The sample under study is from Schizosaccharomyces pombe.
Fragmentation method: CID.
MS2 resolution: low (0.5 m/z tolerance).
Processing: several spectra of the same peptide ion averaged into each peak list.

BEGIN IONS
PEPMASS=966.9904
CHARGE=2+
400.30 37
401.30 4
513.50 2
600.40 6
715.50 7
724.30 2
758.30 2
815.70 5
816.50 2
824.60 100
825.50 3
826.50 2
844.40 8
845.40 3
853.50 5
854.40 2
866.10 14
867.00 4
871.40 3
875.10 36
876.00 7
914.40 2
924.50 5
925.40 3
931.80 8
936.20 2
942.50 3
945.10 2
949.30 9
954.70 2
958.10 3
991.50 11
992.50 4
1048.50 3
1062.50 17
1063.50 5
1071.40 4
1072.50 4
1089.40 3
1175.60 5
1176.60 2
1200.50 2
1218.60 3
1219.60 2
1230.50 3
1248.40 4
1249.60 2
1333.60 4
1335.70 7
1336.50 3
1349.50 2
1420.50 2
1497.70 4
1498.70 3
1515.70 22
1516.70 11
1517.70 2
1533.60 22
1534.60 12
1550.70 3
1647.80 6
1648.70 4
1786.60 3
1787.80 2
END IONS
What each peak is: y4 = 400.30 | y6 +SI = 600.40 | y7 +D = 715.50 | y8 +E = 844.40 | y9 +F = 991.50 | y10 +A = 1062.50 | y11 +I = 1175.60 | y12 +C(cam) = 1335.70 | y14 +SQ = 1550.70 | y15 +P = 1647.80 | y15^2+ = 824.60 | y16^2+ +T = 875.10 | y17^2+ +L = 931.80 | b7 = 758.30 | b8 +I = 871.40 | b9 +A = 942.50 | b10 +F = 1089.40 | b11 +E = 1218.60 | b12 +D = 1333.60 | b13 +S = 1420.50 | b14 +I = 1533.60 | y16-H2O^2+ = 866.10 | b8-H2O = 853.50 | b8-NH3 = 854.40 | b9-H2O = 924.50 | b11-H2O = 1200.50 | b14-H2O = 1515.70 | precursor-H2O^2+ = 958.10 | y4 isotope = 401.30 | y8 isotope = 845.40 | y9 isotope = 992.50 | y10 isotope = 1063.50 | y11 isotope = 1176.60 | b11 isotope = 1219.60 | y12 isotope = 1336.50 | b14 isotope = 1534.60 | y15 isotope = 1648.70
First choice: ALTPSQC(cam)IAFEDSIPGVK
How sure: confident
PTMs: carbamidomethylation on C7
Theoretical neutral mass: 1931.9663 Da
Cleavages seen: 13 of 17